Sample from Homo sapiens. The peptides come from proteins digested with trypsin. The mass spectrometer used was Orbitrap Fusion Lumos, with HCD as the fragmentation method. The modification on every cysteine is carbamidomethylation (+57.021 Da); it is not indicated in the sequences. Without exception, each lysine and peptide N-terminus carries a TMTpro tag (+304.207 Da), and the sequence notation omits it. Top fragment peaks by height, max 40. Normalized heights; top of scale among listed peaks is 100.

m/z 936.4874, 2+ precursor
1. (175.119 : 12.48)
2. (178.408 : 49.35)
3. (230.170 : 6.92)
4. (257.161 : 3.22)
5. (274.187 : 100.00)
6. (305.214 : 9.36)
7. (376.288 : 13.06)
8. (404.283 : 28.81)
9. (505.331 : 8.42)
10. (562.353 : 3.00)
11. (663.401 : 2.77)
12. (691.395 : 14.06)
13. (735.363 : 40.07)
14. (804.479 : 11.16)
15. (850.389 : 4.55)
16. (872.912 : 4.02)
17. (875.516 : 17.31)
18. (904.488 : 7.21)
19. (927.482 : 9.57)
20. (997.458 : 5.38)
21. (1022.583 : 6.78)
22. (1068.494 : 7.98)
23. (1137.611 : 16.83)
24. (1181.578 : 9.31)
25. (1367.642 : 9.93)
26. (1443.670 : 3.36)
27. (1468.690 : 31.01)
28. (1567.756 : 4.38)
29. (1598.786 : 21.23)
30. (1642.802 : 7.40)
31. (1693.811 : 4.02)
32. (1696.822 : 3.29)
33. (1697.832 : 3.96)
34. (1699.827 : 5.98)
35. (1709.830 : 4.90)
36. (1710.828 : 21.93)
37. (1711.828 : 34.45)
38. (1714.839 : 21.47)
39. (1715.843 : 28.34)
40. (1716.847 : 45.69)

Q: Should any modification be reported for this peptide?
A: No, there is none to report.

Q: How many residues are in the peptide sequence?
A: 15 residues.

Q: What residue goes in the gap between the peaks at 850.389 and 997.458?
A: The distance between the peaks is 147.069, which fits the residue mass of phenylalanine (F), 147.068.

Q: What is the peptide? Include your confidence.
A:
1. VTGELAFDTSSADVR	very high

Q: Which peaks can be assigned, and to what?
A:
| m/z | ion |
|---|---|
| 175.119 | y1 |
| 257.161 | y2-NH3 |
| 274.187 | y2 |
| 305.214 | intact tag |
| 376.288 | a1 |
| 404.283 | b1 |
| 505.331 | b2 |
| 562.353 | b3 |
| 663.401 | a4 |
| 691.395 | b4 |
| 735.363 | y7 |
| 804.479 | b5 |
| 850.389 | y8 |
| 875.516 | b6 |
| 927.482 | p-H2O^2 |
| 997.458 | y9 |
| 1022.583 | b7 |
| 1068.494 | y10 |
| 1137.611 | b8 |
| 1181.578 | y11 |
| 1367.642 | y13 |
| 1468.690 | y14 |
| 1598.786 | b13 |

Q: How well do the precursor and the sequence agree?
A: Computed m/z 936.4871, giving +0.3 ppm error.